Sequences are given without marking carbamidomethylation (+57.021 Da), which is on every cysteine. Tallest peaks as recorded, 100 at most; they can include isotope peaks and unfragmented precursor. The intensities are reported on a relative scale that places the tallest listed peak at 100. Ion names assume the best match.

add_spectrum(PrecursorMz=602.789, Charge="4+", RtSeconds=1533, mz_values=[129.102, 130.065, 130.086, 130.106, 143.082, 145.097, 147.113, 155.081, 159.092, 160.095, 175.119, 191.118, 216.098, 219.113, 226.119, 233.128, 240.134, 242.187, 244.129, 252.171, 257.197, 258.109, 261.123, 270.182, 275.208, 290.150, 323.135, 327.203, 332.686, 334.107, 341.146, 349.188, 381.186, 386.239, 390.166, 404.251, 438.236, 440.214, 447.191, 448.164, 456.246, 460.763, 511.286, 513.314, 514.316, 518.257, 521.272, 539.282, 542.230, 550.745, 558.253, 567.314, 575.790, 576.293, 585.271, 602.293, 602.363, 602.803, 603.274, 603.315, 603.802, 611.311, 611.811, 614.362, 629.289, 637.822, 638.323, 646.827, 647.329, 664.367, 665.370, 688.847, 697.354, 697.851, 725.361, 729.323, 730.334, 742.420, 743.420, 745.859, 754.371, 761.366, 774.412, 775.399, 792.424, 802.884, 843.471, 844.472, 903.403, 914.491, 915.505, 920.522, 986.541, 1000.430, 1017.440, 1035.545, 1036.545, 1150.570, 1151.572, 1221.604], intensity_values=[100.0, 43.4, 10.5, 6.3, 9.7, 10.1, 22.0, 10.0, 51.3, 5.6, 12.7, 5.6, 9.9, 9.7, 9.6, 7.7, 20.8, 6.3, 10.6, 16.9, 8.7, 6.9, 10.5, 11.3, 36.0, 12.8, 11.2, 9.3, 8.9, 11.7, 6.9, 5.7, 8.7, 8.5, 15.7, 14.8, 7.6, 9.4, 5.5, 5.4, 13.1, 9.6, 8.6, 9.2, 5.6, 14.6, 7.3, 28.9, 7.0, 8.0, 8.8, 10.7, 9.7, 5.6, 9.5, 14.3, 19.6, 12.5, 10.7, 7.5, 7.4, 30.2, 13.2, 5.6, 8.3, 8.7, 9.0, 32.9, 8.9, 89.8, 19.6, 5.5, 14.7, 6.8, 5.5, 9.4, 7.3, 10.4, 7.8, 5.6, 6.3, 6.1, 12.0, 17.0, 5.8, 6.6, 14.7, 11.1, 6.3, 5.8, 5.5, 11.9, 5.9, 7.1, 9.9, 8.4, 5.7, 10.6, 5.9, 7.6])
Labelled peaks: {"147.11": "y1 +K", "275.21": "y2 +K", "404.25": "y3 +E", "567.31": "y4 +Y", "664.37": "y5 +P", "332.69": "y5^2+", "792.42": "y6 +Q", "920.52": "y7 +K", "460.76": "y7^2+", "1035.55": "y8 +D", "1150.57": "y9 +D", "575.79": "y9^2+", "1221.60": "y10 +A", "611.31": "y10^2+", "646.83": "y11^2+ +A", "697.35": "y12^2+ +T", "754.37": "y13^2+ +N", "129.10": "y1-H2O", "130.09": "y1-NH3", "257.20": "y2-H2O", "386.24": "y3-H2O", "774.41": "y6-H2O", "775.40": "y6-NH3", "637.82": "y11-H2O^2+", "745.86": "y13-NH3^2+", "802.88": "y14-NH3^2+", "585.27": "b10-H2O^2+", "143.08": "internal-AA", "216.10": "internal-NT", "226.12": "internal-QP", "233.13": "internal-PY-CO", "244.13": "internal-DK", "258.11": "internal-AAD", "261.12": "internal-PY", "390.17": "internal-PYE", "518.26": "internal-PYEK", "159.09": "imm W", "130.11": "y1-H2O M+1", "160.10": "imm W M+1", "576.29": "y9^2+ M+1", "611.81": "y10^2+ M+1", "638.32": "y11-H2O^2+ M+1", "647.33": "y11^2+ M+1", "665.37": "y5 M+1", "697.85": "y12^2+ M+1", "1036.55": "y8 M+1", "1151.57": "y9 M+1"}
Putative IDs: {"[+42.0106]-KLGEMWNNTAADDKQPYEKK": "90%"}
Molecular formula: C105H162N28O35S | Explained intensity: 58% | Cleavages seen: 13 of 19 | Source protein: High mobility group protein B1 (HMGB1, P09429) | Organism: Homo sapiens | Neutral mass: 2407.127 Da | Stretches of unproven order: K1-N7

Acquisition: Taxon: Homo sapiens. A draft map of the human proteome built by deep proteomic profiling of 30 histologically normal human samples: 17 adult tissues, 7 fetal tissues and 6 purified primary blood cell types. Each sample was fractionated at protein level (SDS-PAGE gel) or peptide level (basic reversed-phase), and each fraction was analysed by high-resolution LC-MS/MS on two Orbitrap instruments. Conditions of this sample: clinical group: histologically normal; time: adult; material: natural killer cells; extract: basic reversed-phase peptide fractionation; method: basic reversed-phase fractionation, LTQ Orbitrap Elite; fraction: 12. Digested with trypsin. Dissociation method: HCD.